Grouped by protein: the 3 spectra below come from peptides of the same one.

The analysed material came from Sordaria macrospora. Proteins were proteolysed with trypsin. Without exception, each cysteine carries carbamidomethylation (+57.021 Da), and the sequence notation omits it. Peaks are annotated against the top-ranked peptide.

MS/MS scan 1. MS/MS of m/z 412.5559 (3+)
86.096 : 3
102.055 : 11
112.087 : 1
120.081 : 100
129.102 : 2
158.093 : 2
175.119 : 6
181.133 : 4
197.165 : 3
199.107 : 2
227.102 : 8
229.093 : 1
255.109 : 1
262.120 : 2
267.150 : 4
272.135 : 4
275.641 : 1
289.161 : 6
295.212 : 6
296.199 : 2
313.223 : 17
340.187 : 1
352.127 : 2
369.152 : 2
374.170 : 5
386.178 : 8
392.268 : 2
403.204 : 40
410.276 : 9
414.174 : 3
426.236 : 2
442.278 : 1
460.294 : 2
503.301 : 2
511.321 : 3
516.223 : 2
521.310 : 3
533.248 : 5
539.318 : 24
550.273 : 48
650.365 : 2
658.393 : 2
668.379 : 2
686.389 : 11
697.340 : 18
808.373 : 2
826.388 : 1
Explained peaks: Imm-L/I (86.10), Imm-E (102.06), Imm-R-17 (112.09), Imm-F (120.08), y1-17 (158.09), y1 (175.12), int PE-28 (199.11), int PE (227.10), int NN (229.09), int FN (262.12), y2-17 (272.14), y4^2+ (275.64), y2 (289.16), b3-18 (295.21), b3-17 (296.20), b3 (313.22), int LPE (340.19), int PEF (374.17), y3-17 (386.18), b4-18 (392.27), y3 (403.20), b4 (410.28), a5 (511.32), b5-18 (521.31), y4-17 (533.25), b5 (539.32), y4 (550.27), a6 (658.39), b6-18 (668.38), b6 (686.39), y5 (697.34), y6-18 (808.37), y6 (826.39)
Assignment: KALPEFFNNR (prob. 0.99)

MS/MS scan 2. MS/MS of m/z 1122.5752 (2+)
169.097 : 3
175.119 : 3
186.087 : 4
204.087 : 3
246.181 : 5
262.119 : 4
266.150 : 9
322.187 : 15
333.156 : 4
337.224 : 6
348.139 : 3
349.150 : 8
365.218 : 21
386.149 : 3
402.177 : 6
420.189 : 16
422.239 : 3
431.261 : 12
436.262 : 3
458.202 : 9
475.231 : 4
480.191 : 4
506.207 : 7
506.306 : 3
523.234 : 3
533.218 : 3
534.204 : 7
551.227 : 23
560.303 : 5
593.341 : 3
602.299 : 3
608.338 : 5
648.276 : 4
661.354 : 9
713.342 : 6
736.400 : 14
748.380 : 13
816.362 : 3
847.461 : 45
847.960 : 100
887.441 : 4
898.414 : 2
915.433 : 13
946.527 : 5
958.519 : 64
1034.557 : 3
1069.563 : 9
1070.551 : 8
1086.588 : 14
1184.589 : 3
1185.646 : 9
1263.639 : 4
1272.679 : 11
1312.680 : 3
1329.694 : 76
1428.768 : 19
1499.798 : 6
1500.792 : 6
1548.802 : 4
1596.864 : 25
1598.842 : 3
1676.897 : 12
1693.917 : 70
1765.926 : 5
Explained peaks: int AP (169.10), int NA (186.09), y2 (246.18), int FN (262.12), int APP (266.15), int FNA (333.16), b3-18 (348.14), int SFN (349.15), int PPAV (365.22), int SFNA (420.19), int PPAVG (422.24), y4 (431.26), b4 (480.19), a5 (523.23), b5-18 (533.22), b5-17 (534.20), b5 (551.23), y5 (560.30), b6 (648.28), y6 (661.35), y7 (748.38), b8 (816.36), y17^2+ (847.46), a9 (887.44), b9-17 (898.41), b9 (915.43), y9 (958.52), y10-17 (1069.56), y10 (1086.59), y11 (1185.65), y12 (1272.68), y13-17 (1312.68), y13 (1329.69), y14 (1428.77), y15 (1499.80), y15 isotope (1500.79), y16 (1596.86), y17-17 (1676.90), y17 (1693.92)
Assignment: MSFNAPPAVGSVQPLSTEGQVK (prob. 0.99)

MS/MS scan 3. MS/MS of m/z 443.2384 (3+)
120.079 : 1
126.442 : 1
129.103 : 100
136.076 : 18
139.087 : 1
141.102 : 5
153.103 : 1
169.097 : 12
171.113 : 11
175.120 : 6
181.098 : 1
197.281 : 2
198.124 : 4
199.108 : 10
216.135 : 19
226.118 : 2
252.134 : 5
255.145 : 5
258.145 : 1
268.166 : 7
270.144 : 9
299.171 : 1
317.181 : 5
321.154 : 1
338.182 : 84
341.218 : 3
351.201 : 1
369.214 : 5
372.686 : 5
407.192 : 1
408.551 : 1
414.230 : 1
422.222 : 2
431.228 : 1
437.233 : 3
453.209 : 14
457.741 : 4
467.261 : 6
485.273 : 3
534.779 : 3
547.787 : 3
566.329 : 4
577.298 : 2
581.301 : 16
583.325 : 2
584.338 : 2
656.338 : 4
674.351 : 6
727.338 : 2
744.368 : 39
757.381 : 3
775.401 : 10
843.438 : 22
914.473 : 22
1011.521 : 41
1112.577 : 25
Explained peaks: Imm-Y (136.08), int PA-28 (141.10), int PA (169.10), int AV (171.11), y1 (175.12), b2-18 (198.12), b2-17 (199.11), b2 (216.14), int TPA-18 (252.13), int PAV (268.17), int TPA (270.14), b3-18 (299.17), b3 (317.18), y2-17 (321.15), y2 (338.18), int TPAV (369.21), y5^2+ (372.69), int YKD (407.19), b4 (414.23), y6^2+ (422.22), int PAVY (431.23), precursor-18^3+ (437.23), y3 (453.21), y7^2+ (457.74), b5-18 (467.26), b5 (485.27), y9-18^2+ (547.79), b6-18 (566.33), b10^2+ (577.30), y4 (581.30), b6 (584.34), int PAVYKD (674.35), y5-17 (727.34), y5 (744.37), y6 (843.44), y7 (914.47), y8 (1011.52), y9 (1112.58)
Assignment: SKTPAVYKDYR (prob. 0.99)

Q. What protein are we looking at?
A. Uncharacterized protein (SMACR_01844, A0A8S9A3L2).

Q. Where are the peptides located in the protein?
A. KALPEFFNNR (150-159), SKTPAVYKDYR (162-172), MSFNAPPAVGSVQPLSTEGQVK (664-685).

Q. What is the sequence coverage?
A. The peptides include 43 of the 689 residues of the protein (6%).